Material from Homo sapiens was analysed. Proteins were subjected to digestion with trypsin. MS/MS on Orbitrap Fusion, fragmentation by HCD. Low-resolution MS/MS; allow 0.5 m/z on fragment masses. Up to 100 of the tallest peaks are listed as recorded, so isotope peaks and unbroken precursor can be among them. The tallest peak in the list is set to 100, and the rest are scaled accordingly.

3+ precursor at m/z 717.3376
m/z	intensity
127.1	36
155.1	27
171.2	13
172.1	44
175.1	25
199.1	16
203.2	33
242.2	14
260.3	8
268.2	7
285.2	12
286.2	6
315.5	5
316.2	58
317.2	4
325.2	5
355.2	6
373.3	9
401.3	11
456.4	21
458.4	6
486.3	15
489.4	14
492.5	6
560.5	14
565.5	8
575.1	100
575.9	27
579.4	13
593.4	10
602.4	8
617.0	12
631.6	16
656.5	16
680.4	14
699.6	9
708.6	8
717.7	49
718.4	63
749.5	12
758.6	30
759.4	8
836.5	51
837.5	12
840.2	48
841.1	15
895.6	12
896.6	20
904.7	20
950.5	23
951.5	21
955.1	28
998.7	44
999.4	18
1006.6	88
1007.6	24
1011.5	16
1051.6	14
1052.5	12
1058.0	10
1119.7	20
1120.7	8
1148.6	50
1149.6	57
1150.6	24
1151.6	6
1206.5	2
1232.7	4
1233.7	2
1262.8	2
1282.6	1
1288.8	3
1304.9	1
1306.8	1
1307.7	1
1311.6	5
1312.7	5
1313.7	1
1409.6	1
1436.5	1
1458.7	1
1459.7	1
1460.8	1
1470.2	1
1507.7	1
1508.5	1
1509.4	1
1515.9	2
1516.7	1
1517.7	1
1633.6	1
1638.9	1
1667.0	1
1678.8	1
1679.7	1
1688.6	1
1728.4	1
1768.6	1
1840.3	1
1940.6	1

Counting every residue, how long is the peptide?
Its length is 18 residues.

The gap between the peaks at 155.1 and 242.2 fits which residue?
They sit 87.1 apart, and that matches serine (S) (residue mass 87.0).

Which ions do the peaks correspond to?
a2 at 127.1; b2 at 155.1; b4++ at 172.1; y1 at 175.1; b3 at 242.2; b4-H2O at 325.2; y4 at 489.4; y13+++ at 560.5; y9++ at 575.1; y5 at 602.4; y10++ at 656.5; y6 at 749.5; y12++ at 758.6; y13++ at 840.2; y14-H2O++ at 895.6; y7 at 896.6; y14++ at 904.7; y15++ at 955.1; y16++ at 998.7; y8 at 1011.5; y9 at 1148.6; y10 at 1311.6; y10 iso1 at 1312.7; y11 at 1458.7; y11 iso1 at 1459.7; y12 at 1515.9; y12 iso1 at 1516.7; y13 at 1678.8

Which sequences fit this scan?
GPSTEYGFYHDFFLGKER
Match confidence: very high, 99%

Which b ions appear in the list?
b2, b3 and b4.

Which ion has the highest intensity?
The m/z 575.1 peak is y9++, meaning the last 9 residues (HDFFLGKER), charge 2+.